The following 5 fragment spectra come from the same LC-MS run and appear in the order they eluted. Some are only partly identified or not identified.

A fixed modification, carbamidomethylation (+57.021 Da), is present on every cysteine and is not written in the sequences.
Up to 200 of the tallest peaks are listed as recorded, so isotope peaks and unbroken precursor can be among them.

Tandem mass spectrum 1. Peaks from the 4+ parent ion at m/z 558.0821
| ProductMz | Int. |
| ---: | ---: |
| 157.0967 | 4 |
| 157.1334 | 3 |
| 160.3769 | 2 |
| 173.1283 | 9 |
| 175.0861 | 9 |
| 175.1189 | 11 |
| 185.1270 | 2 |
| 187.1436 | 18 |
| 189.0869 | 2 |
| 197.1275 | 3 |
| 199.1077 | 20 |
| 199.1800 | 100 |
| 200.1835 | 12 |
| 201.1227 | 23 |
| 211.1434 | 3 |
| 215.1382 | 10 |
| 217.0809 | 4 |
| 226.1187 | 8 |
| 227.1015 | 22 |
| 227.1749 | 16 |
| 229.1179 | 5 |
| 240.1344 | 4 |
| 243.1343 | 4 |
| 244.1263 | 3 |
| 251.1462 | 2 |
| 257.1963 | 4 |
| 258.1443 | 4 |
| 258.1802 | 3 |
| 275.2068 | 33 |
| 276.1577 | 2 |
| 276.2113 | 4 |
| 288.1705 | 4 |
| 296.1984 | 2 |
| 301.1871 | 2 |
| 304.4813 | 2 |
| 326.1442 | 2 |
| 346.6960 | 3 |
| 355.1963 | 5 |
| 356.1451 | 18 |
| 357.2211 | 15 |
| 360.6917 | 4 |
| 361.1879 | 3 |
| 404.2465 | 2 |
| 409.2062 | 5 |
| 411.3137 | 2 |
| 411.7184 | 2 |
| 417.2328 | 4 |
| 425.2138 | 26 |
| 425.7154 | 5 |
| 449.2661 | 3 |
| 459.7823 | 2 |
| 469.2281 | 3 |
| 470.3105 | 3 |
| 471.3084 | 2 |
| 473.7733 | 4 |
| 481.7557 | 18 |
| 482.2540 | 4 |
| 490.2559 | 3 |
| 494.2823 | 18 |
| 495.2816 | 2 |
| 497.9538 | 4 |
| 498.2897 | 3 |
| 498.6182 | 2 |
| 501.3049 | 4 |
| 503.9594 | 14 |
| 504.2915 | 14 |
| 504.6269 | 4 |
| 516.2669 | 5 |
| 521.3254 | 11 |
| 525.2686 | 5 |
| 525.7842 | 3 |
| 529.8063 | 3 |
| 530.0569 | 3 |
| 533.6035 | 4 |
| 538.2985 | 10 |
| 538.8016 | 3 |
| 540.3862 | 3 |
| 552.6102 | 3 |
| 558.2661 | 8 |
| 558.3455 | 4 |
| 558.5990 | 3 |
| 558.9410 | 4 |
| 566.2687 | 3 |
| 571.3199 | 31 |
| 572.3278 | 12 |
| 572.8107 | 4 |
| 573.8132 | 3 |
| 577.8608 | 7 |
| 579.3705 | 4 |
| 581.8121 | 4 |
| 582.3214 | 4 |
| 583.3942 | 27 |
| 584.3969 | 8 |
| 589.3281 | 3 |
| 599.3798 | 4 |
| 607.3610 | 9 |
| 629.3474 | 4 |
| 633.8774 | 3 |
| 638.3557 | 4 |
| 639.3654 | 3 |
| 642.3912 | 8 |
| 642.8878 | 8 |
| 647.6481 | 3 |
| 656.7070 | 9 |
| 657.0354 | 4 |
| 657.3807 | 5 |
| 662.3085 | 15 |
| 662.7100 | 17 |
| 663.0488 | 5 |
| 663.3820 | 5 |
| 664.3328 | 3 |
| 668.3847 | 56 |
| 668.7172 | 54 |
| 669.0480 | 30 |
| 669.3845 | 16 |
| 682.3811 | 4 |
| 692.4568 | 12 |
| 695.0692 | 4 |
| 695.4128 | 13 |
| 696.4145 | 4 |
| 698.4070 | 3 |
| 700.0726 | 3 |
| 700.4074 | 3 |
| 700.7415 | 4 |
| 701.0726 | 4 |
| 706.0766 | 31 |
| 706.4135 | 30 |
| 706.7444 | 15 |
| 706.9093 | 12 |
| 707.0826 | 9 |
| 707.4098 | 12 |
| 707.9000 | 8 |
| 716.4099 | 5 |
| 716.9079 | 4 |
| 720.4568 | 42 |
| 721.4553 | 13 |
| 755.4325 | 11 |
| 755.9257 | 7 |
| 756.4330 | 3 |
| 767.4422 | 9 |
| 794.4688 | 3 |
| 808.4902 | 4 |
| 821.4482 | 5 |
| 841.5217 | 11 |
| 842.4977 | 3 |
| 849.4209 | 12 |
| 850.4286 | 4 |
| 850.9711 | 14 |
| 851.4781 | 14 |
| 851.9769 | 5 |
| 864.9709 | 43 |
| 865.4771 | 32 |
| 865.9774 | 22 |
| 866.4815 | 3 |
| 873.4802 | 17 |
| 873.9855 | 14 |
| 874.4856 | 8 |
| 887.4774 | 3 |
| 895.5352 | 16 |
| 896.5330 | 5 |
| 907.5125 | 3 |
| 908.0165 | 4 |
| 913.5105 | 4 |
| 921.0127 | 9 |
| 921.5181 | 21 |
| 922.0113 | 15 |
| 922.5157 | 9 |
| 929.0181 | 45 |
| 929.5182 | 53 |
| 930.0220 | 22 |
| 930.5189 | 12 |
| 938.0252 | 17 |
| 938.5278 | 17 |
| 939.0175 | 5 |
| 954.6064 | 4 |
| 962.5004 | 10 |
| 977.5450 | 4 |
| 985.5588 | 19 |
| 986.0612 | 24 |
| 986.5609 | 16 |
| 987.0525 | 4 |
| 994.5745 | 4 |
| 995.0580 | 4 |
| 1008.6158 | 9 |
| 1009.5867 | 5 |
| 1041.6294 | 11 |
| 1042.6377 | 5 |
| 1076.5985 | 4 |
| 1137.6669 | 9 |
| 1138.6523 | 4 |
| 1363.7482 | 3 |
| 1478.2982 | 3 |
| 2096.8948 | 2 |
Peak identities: a2 at 199.1800 | a2 13C at 200.1835 | b2 at 227.1749 | y2-H2O at 257.1963 | y2-NH3 at 258.1802 | y2 at 275.2068 | y2 13C at 276.2113 | b3-H2O at 296.1984 | int. PEK at 355.1963 | int. PEE at 356.1451 | int. SIR at 357.2211 | y3 at 404.2465 | int. PEEL at 469.2281 | int. LSIR at 470.3105 | b8++ at 473.7733 | int. SIRH at 494.2823 | int. SIRH 13C at 495.2816 | y4 at 501.3049 | y13+++ at 503.9594 | y13+++ 13C at 504.2915 | y13+++ 13C2 at 504.6269 | y9++ at 521.3254 | y18++++ at 529.8063 | y18++++ 13C at 530.0569 | b9++ at 538.2985 | b9++ 13C at 538.8016 | y10++ at 577.8608 | b5 at 583.3942 | b5 13C at 584.3969 | b11-H2O++ at 629.3474 | y11-NH3++ at 633.8774 | b11++ at 638.3557 | y11++ at 642.3912 | y11++ 13C at 642.8878 | y17+++ at 668.3847 | y17+++ 13C at 668.7172 | y17+++ 13C2 at 669.0480 | y17+++ 13C3 at 669.3845 | a6 at 692.4568 | b18+++ at 695.0692 | y18+++ at 706.0766 | y18+++ 13C at 706.4135 | y18+++ 13C2 at 706.7444 | y18+++ 13C3 at 707.0826 | b6 at 720.4568 | b6 13C at 721.4553 | y13++ at 755.4325 | y7 at 841.5217 | y8 at 954.6064 | y9 at 1041.6294 | y9 13C at 1042.6377
First choice: LLSIRHPEELSLLRAPEKK
Probability: 99%
Modifications: none
Cleavages seen: 13 of 18
Protein: Fermitin family homolog 3 (FERMT3, Q86UX7)
Species: Homo sapiens

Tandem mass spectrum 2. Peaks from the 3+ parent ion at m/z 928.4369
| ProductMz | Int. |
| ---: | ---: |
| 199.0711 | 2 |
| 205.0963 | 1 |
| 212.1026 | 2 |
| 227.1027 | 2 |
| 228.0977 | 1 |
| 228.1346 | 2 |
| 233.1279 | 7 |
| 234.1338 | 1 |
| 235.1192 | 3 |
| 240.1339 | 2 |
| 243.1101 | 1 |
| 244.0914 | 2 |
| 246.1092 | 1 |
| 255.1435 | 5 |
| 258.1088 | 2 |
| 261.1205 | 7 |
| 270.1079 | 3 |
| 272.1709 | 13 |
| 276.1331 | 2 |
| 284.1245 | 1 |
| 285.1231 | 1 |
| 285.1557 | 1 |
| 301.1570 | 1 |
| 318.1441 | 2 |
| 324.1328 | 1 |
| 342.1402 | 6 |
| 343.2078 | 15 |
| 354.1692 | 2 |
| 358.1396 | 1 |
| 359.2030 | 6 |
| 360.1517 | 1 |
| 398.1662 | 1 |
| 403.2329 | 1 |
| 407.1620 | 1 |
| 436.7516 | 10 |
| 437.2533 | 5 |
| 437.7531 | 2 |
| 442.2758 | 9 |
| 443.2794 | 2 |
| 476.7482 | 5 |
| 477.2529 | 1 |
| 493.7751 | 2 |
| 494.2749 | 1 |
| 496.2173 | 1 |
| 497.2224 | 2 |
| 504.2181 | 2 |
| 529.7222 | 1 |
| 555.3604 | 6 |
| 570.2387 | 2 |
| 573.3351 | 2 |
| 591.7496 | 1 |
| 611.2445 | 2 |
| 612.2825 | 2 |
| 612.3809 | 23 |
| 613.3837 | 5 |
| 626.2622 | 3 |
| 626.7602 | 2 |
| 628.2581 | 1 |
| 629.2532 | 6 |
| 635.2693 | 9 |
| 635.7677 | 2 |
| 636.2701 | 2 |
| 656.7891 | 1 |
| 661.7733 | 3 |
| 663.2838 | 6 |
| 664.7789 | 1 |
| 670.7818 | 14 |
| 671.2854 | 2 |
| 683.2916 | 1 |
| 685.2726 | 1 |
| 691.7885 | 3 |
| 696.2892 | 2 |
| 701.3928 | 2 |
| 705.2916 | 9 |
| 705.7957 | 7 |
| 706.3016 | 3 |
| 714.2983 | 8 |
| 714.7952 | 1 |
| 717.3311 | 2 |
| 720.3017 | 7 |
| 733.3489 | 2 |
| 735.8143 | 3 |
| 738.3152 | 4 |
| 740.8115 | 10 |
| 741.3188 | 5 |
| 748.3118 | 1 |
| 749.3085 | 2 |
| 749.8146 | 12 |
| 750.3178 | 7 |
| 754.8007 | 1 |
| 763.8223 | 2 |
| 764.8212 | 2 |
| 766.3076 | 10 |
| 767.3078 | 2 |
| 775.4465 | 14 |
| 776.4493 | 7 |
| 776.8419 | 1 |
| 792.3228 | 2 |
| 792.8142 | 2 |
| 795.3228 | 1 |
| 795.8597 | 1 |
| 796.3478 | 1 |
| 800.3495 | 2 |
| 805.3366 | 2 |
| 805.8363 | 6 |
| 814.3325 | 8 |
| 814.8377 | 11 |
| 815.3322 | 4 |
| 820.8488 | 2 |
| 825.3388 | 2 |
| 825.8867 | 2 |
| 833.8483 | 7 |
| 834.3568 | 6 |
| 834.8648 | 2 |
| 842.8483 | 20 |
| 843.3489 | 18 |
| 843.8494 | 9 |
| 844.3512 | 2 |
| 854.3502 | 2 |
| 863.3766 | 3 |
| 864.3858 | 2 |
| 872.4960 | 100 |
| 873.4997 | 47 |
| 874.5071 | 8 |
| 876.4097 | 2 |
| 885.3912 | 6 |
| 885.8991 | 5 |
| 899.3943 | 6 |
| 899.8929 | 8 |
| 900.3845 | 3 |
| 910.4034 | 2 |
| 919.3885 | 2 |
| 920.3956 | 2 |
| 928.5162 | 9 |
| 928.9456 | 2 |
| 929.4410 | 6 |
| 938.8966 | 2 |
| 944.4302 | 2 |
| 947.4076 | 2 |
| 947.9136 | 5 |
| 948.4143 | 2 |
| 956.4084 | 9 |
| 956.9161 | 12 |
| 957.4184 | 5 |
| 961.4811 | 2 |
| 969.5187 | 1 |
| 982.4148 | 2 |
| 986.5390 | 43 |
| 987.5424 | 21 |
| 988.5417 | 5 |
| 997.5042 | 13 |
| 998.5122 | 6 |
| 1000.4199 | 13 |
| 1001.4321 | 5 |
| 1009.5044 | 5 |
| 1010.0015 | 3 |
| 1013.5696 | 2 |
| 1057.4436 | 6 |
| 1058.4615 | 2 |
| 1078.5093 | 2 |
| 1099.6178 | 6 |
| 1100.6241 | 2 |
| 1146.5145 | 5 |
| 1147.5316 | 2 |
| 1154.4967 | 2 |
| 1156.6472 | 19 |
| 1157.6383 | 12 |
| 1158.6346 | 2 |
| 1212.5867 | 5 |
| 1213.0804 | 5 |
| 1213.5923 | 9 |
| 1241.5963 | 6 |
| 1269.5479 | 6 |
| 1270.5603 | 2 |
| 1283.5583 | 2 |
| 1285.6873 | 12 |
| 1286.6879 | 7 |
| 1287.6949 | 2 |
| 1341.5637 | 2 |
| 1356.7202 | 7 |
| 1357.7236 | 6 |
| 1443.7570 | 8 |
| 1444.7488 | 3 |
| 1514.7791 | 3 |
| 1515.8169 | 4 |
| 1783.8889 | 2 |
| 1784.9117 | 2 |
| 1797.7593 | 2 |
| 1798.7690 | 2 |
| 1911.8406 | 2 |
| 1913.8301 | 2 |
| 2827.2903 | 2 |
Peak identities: int. NP at 212.1026 | b3-H2O at 228.0977 | int. LN at 228.1346 | int. PY-CO at 233.1279 | int. PY-CO 13C at 234.1338 | int. HP at 235.1192 | b3 at 246.1092 | y2-NH3 at 255.1435 | int. AEG at 258.1088 | int. PY at 261.1205 | int. PGN(+0.98) at 270.1079 | y2 at 272.1709 | int. PDA at 284.1245 | b4-H2O at 285.1231 | int. GLN at 285.1557 | int. PYG at 318.1441 | b5-H2O at 342.1402 | y3 at 343.2078 | b5 at 360.1517 | y8++ at 436.7516 | y8++ 13C at 437.2533 | y8++ 13C2 at 437.7531 | y4 at 442.2758 | y4 13C at 443.2794 | y9++ at 493.7751 | y9++ 13C at 494.2749 | b7-H2O at 496.2173 | int. PGN(+0.98)HP at 504.2181 | y5 at 555.3604 | b8-H2O at 611.2445 | y6 at 612.3809 | y6 13C at 613.3837 | b14-H2O++ at 626.2622 | b14-H2O++ 13C at 626.7602 | b8 at 629.2532 | b14++ at 635.2693 | b14++ 13C at 635.7677 | b14++ 13C2 at 636.2701 | b15-H2O++ at 661.7733 | b15++ at 670.7818 | b15++ 13C at 671.2854 | b16-H2O++ at 705.2916 | b16-H2O++ 13C at 705.7957 | b16-H2O++ 13C2 at 706.3016 | b16++ at 714.2983 | b16++ 13C at 714.7952 | a9 at 738.3152 | b17-H2O++ at 740.8115 | b17-H2O++ 13C at 741.3188 | b17++ at 749.8146 | b17++ 13C at 750.3178 | b9 at 766.3076 | b9 13C at 767.3078 | y7 at 775.4465 | y7 13C at 776.4493 | b18-H2O++ at 805.3366 | b18++ at 814.3325 | b18++ 13C at 814.8377 | b18++ 13C2 at 815.3322 | b19-H2O++ at 833.8483 | b19-H2O++ 13C at 834.3568 | b19-H2O++ 13C2 at 834.8648 | b19++ at 842.8483 | b19++ 13C at 843.3489 | b19++ 13C2 at 843.8494 | b19++ 13C3 at 844.3512 | y8 at 872.4960 | y8 13C at 873.4997 | y8 13C2 at 874.5071 | b20++ at 899.3943 | b20++ 13C at 899.8929 | b21-H2O++ at 947.4076 | b21-H2O++ 13C at 947.9136 | b21-H2O++ 13C2 at 948.4143 | b21++ at 956.4084 | b21++ 13C at 956.9161 | b21++ 13C2 at 957.4184 | y9-NH3 at 969.5187 | b11-H2O at 982.4148 | y9 at 986.5390 | y9 13C at 987.5424 | y9 13C2 at 988.5417 | b11 at 1000.4199 | b11 13C at 1001.4321 | y20++ at 1009.5044 | y20++ 13C at 1010.0015 | b12 at 1057.4436 | y10 at 1099.6178 | y10 13C at 1100.6241 | b13 at 1154.4967 | y11 at 1156.6472 | y24++ at 1212.5867 | y24++ 13C at 1213.0804 | y24++ 13C2 at 1213.5923 | y12 at 1285.6873 | y12 13C at 1286.6879 | y12 13C2 at 1287.6949 | y13 at 1356.7202 | y13 13C at 1357.7236 | y14 at 1443.7570 | y14 13C at 1444.7488 | y15 at 1514.7791 | y18 at 1783.8889 | b20 at 1797.7593 | b20 13C at 1798.7690
First choice: TGSGGPGN(+0.98)HPHGPDASAEGLNPYGLVAPR
Probability: 99%
Modifications: deamidation on N8
Cleavages seen: 21 of 28
Protein: Fermitin family homolog 3 (FERMT3, Q86UX7)
Species: Homo sapiens

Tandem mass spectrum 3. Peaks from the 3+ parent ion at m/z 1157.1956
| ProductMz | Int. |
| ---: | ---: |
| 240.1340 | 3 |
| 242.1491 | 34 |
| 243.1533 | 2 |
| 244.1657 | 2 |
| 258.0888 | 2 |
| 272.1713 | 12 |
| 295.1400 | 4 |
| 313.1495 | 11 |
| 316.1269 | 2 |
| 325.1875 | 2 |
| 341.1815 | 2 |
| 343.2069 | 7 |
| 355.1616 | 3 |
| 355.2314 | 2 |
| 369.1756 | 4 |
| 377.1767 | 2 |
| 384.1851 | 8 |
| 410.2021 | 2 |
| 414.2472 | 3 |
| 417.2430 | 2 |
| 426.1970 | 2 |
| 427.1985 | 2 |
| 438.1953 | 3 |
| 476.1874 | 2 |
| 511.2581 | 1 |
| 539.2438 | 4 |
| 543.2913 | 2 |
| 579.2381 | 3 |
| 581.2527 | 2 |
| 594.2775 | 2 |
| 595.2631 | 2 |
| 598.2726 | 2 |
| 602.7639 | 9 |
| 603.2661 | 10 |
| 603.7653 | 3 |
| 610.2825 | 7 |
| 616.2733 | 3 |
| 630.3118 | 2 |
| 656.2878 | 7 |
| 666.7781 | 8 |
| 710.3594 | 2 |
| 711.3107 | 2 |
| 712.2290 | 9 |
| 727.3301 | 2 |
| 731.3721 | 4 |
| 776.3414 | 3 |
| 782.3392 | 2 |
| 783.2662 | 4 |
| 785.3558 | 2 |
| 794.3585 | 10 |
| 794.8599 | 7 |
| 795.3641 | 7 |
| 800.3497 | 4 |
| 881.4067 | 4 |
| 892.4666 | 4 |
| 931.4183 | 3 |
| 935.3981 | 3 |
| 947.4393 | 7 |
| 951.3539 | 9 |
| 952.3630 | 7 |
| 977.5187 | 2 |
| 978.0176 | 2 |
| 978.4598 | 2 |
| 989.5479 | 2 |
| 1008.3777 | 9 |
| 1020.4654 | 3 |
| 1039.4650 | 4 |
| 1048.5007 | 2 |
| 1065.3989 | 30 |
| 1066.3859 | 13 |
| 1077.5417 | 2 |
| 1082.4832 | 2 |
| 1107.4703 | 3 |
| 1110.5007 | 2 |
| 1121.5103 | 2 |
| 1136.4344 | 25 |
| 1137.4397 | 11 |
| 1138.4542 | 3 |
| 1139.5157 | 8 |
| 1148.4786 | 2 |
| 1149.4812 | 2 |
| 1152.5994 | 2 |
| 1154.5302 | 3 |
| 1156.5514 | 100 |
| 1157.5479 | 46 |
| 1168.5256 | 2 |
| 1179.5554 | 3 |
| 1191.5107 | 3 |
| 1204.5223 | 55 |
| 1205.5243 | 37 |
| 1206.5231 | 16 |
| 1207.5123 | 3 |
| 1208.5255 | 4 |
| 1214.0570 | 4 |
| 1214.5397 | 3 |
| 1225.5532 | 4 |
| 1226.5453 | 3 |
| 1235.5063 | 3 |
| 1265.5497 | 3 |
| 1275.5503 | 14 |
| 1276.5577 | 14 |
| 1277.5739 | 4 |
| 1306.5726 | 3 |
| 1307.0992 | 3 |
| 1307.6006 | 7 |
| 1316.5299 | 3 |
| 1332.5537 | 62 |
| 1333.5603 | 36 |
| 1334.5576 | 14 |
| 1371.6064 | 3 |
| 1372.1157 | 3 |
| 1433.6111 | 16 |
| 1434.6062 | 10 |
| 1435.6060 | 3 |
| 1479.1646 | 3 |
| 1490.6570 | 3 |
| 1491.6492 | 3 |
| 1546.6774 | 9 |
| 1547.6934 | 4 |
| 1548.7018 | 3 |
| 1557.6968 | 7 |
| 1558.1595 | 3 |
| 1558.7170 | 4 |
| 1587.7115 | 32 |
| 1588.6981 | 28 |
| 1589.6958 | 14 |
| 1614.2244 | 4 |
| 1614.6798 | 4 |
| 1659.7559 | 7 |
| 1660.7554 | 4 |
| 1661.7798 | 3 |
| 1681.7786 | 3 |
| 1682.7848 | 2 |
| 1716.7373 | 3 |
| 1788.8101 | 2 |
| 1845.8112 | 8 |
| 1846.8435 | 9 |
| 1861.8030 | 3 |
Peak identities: int. PAA at 240.1340 | b2 at 242.1491 | b2 13C at 243.1533 | int. PVAG at 325.1875 | b3 at 355.2314 | y8++ at 476.1874 | y13++ at 666.7781 | y5 at 712.2290 | y6 at 783.2662 | y8 at 951.3539 | y8 13C at 952.3630 | y9 at 1008.3777 | y10 at 1065.3989 | y22++ at 1121.5103 | y11 at 1136.4344 | y11 13C at 1137.4397 | y24++ at 1214.5397 | y12 at 1235.5063 | y26++ at 1307.0992 | y26++ 13C at 1307.6006 | y13 at 1332.5537 | y13 13C at 1333.5603 | y13 13C2 at 1334.5576 | y27++ at 1371.6064 | y27++ 13C at 1372.1157 | y14 at 1433.6111 | y14 13C at 1434.6062 | y14 13C2 at 1435.6060 | y29++ at 1479.1646 | y15 at 1546.6774 | y15 13C at 1547.6934 | y15 13C2 at 1548.7018 | y31++ at 1558.1595 | y16 at 1659.7559 | y16 13C at 1660.7554 | b17 at 1681.7786 | b17 13C at 1682.7848 | y17 at 1788.8101 | y18 at 1845.8112
First choice: LQLGTSQEGQGQ(+0.98)TASHGELLTPVAGGPAAGCCCR
Probability: 65%
Not ruled out: LQLGTSQEGQ(+0.98)GQTASHGELLTPVAGGPAAGCCCR - 25%; LQLGTSQ(+0.98)EGQGQTASHGELLTPVAGGPAAGCCCR - 5%
The site of the modification is ambiguous.
Protein: Calcium/calmodulin-dependent protein kinase type 1 (CAMK1, Q14012)
Species: Homo sapiens

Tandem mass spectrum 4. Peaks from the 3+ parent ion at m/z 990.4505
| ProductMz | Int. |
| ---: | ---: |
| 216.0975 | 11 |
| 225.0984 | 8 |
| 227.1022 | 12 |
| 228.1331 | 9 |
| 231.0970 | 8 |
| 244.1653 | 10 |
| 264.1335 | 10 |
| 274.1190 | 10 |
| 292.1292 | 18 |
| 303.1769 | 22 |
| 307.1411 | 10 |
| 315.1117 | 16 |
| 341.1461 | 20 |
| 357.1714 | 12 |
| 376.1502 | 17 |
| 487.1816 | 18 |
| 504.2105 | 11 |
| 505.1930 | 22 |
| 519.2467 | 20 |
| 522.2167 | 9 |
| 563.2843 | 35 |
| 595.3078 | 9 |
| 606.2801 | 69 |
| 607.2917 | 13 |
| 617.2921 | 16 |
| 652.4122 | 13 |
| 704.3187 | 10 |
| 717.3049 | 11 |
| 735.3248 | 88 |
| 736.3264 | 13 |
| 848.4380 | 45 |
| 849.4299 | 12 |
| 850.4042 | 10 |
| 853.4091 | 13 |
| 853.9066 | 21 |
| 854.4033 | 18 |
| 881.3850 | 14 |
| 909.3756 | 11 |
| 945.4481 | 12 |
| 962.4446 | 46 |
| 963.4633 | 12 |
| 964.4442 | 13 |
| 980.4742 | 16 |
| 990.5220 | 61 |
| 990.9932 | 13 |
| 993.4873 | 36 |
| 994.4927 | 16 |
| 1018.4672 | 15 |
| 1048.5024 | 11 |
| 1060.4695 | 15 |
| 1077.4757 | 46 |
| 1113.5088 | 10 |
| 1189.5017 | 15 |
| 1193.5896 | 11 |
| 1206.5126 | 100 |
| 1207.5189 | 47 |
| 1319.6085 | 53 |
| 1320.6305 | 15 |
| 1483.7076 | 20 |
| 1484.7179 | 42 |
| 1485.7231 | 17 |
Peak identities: int. SQ at 216.0975 | int. NL at 228.1331 | int. TE at 231.0970 | a2 at 264.1335 | b2-H2O at 274.1190 | b2 at 292.1292 | y2 at 303.1769 | b3-NH3 at 376.1502 | b4-H2O at 504.2105 | b4-NH3 at 505.1930 | y4 at 519.2467 | b4 at 522.2167 | y5 at 606.2801 | b5-H2O at 617.2921 | b6-H2O at 704.3187 | y6-H2O at 717.3049 | y6 at 735.3248 | y6 13C at 736.3264 | b7 at 850.4042 | y16-NH3++ at 909.3756 | b8-H2O at 945.4481 | y8 at 962.4446 | b8 at 963.4633 | y19++ at 1060.4695 | y9 at 1077.4757 | y10-NH3 at 1189.5017 | y10 at 1206.5126 | y10 13C at 1207.5189 | y11 at 1319.6085
First choice: QYTEISQLDGTDGNQLEDNLESSEQR
Probability: 90%
Modifications: none
Cleavages seen: 12 of 25
Protein: FERM domain-containing protein 4B (FRMD4B, Q9Y2L6)
Species: Homo sapiens

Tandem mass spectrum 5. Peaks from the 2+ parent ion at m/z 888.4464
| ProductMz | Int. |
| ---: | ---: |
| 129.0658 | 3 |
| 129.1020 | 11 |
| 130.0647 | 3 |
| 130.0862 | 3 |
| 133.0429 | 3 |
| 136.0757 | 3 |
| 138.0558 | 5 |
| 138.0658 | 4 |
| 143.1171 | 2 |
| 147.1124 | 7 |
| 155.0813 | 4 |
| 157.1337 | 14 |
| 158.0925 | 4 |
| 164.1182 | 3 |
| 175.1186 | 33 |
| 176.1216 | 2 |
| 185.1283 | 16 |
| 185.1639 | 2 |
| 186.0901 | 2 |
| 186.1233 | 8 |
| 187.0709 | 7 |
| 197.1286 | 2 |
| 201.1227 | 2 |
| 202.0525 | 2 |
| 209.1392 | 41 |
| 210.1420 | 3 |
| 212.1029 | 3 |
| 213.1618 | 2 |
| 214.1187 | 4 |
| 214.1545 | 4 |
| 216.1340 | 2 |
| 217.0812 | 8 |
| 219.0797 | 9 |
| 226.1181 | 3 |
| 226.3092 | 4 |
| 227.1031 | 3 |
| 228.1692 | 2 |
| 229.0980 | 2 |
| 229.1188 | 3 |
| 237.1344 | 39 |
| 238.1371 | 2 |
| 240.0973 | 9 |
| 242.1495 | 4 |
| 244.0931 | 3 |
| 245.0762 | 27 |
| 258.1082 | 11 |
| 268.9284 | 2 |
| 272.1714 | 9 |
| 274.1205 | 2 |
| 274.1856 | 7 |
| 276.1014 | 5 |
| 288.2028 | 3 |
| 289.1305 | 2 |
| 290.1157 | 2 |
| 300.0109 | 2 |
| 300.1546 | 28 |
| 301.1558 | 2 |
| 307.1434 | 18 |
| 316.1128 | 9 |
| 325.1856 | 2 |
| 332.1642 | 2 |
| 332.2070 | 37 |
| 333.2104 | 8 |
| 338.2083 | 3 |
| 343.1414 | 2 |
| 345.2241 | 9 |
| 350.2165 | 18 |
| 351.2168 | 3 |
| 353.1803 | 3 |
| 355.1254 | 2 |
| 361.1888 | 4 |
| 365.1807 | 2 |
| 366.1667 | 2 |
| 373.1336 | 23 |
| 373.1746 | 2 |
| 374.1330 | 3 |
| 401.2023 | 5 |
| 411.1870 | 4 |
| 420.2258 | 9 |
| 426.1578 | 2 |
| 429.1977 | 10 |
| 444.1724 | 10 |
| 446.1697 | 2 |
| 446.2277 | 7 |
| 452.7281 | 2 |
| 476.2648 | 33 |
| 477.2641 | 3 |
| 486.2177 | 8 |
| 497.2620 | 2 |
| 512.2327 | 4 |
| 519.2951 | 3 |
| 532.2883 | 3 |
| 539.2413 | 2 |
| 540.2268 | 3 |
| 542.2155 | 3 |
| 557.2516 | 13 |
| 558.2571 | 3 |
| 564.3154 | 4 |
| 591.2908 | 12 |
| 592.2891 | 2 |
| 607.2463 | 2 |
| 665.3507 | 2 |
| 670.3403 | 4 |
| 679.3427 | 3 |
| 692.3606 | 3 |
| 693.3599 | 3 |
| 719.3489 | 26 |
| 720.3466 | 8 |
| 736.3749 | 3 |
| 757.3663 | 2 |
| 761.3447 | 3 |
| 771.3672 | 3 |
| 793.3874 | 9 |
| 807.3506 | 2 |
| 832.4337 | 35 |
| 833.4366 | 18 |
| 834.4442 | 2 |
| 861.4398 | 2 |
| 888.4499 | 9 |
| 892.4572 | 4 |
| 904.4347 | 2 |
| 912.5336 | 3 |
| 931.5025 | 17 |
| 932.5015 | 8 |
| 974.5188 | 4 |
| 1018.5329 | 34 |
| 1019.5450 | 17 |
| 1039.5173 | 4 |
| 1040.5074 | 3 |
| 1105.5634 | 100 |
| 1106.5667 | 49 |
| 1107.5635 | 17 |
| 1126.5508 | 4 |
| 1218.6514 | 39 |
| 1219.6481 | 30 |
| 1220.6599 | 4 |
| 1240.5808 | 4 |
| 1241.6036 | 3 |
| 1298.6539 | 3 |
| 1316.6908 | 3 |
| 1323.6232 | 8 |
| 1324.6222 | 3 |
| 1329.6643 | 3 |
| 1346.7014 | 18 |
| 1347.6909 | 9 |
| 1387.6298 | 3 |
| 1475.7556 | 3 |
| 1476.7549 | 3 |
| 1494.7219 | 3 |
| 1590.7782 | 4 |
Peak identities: a2 at 157.1337 | y1-NH3 at 158.0925 | y1 at 175.1186 | y1 13C at 176.1216 | b2 at 185.1283 | int. VI-CO at 185.1639 | int. AD at 187.0709 | int. LS at 201.1227 | int. VI at 213.1618 | int. QL-CO at 214.1545 | int. DE-CO at 217.0812 | int. EQ-H2O at 240.0973 | int. QL at 242.1495 | int. QD at 244.0931 | int. DE at 245.0762 | int. EQ at 258.1082 | y2 at 274.1856 | b3 at 300.1546 | b3 13C at 301.1558 | int. ADE at 316.1128 | y3 at 345.2241 | int. DEQ-H2O at 355.1254 | int. DEQ at 373.1336 | int. DEQ 13C at 374.1330 | a4 at 401.2023 | b4-H2O at 411.1870 | b4 at 429.1977 | int. ADEQ at 444.1724 | int. QDMA at 446.1697 | y4 at 476.2648 | y4 13C at 477.2641 | int. DEQL at 486.2177 | b5-H2O at 539.2413 | b5-NH3 at 540.2268 | b5 at 557.2516 | b5 13C at 558.2571 | y5 at 591.2908 | y5 13C at 592.2891 | y12-NH3++ at 665.3507 | b6 at 670.3403 | y6 at 719.3489 | y6 13C at 720.3466 | b7 at 757.3663 | y7 at 832.4337 | y7 13C at 833.4366 | y7 13C2 at 834.4442 | y8 at 931.5025 | y8 13C at 932.5015 | y9 at 1018.5329 | y9 13C at 1019.5450 | y10 at 1105.5634 | y10 13C at 1106.5667 | y10 13C2 at 1107.5635 | y11 at 1218.6514 | y11 13C at 1219.6481 | y11 13C2 at 1220.6599 | y12 at 1346.7014 | y13 at 1475.7556 | y13 13C at 1476.7549 | y14 at 1590.7782
First choice: LADEQLSSVIQDMAVR picked at isotope +1
Probability: 90%
Modifications: none
Cleavages seen: 14 of 15
Protein: sn-1-specific diacylglycerol lipase ABHD11 (ABHD11, Q8NFV4)
Species: Homo sapiens

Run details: Species: Homo sapiens. Sample details: clinical group: rheumatoid arthritis; material: CD56+ NK cells; treatment: tocilizumab; time: 4 months; method: LC-MS/MS Q Exactive. Protease used: trypsin. Fragmentation type: HCD.